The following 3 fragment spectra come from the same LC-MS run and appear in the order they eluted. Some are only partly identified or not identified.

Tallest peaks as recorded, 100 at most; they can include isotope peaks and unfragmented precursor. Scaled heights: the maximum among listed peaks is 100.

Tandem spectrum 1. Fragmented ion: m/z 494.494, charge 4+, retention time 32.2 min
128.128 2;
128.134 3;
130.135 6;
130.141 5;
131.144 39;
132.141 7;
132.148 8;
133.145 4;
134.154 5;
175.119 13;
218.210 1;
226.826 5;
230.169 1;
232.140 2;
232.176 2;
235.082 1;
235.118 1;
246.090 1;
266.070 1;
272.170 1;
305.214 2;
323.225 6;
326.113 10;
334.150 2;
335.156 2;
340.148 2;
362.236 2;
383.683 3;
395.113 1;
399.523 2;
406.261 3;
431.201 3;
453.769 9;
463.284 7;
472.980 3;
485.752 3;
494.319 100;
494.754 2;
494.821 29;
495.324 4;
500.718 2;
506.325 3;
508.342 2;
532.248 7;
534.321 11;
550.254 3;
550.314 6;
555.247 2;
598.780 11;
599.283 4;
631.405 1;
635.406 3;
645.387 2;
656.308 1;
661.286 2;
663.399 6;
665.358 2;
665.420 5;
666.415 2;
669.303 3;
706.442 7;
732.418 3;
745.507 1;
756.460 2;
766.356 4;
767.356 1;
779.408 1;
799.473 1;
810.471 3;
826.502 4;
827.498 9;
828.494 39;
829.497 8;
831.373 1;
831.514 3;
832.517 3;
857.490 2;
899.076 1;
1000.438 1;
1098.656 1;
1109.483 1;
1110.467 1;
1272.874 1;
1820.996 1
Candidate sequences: {"(+304.21)-GTAMNPVD(-18.01)HPHGGGEGR": 0.90}
Molecular formula: C76[13C]7H128N26[15N]2O26S
Peak labels:
128.13 reporter
128.13 reporter
130.14 reporter
130.14 reporter
131.14 reporter
132.14 reporter
132.15 reporter
133.15 reporter
134.15 reporter
175.12 y1
232.14 y2
305.21 cleaved tag
334.15 y10+++
335.16 y7++
362.24 b1
383.68 y8++
399.52 y12+++
431.20 internal-PVD(-18.01)H
463.28 b2
500.72 y10++
506.33 a3
532.25 y6
534.32 b3
550.25 y11++
598.78 y12++
599.28 y12++ iso1
665.36 b4
669.30 y7
766.36 y8
767.36 y8 iso1
779.41 b5
1000.44 y10

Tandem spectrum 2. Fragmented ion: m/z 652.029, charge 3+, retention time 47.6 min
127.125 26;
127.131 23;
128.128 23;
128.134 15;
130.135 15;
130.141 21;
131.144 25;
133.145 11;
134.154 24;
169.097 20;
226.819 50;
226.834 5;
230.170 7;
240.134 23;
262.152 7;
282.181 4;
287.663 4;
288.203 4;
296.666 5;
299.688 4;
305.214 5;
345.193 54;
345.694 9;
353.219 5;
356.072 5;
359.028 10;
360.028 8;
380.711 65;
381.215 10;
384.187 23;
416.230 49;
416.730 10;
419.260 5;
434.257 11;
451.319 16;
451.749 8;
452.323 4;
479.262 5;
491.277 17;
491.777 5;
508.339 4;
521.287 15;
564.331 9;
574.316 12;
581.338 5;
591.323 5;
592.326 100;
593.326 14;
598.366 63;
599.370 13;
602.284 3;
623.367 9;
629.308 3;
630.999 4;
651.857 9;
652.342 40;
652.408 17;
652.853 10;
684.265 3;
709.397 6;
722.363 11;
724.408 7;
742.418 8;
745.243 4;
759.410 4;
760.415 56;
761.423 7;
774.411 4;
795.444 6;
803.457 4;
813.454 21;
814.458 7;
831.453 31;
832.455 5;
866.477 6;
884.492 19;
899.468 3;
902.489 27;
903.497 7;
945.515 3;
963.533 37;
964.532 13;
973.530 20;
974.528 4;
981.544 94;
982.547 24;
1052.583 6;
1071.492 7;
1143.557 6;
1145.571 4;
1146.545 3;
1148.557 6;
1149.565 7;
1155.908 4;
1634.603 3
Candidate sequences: unidentified

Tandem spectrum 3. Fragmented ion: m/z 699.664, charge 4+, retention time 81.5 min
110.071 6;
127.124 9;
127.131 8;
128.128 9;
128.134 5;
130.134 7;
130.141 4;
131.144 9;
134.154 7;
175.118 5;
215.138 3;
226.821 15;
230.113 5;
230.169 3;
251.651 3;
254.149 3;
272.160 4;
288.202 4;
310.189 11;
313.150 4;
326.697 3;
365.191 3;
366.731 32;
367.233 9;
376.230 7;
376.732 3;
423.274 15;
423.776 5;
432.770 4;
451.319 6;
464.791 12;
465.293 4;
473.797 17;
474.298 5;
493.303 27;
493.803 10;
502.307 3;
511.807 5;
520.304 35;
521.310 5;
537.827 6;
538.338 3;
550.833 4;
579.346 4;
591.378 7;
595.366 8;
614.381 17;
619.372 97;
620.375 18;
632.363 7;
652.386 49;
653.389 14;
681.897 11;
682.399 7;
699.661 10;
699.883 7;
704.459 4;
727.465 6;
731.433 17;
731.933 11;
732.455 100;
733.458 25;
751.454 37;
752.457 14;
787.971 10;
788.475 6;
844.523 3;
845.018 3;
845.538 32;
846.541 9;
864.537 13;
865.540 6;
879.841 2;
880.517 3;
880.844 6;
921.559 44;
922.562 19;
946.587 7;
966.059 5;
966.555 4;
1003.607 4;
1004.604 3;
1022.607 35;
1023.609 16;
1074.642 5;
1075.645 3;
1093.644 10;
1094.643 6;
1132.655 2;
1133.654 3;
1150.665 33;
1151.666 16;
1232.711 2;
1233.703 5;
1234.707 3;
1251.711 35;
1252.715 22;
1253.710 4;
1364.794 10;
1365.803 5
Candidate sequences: {"(+304.21)-YK(+304.21)AEYVVILAGDHIYK(+304.21) selected as M+1": 0.90}
Molecular formula: C114[13C]21H211N23[15N]6O33
Peak labels:
110.07 imm(H)
127.12 reporter
127.13 reporter
128.13 reporter
128.13 reporter
130.13 reporter
130.14 reporter
131.14 reporter
134.15 reporter
432.77 y4++
451.32 y1
550.83 b4++
614.38 y2
632.36 b5++
681.90 b6++
682.40 b6++ iso1
727.47 y3
731.43 b7++
731.93 b7++ iso1
787.97 b8++
788.48 b8++ iso1
844.52 b9++
845.02 b9++ iso1
864.54 y4
865.54 y4 iso1
966.06 b12++
966.56 b12++ iso1

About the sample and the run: Proteolysis was carried out with trypsin. Spectra from Orbitrap Fusion Lumos.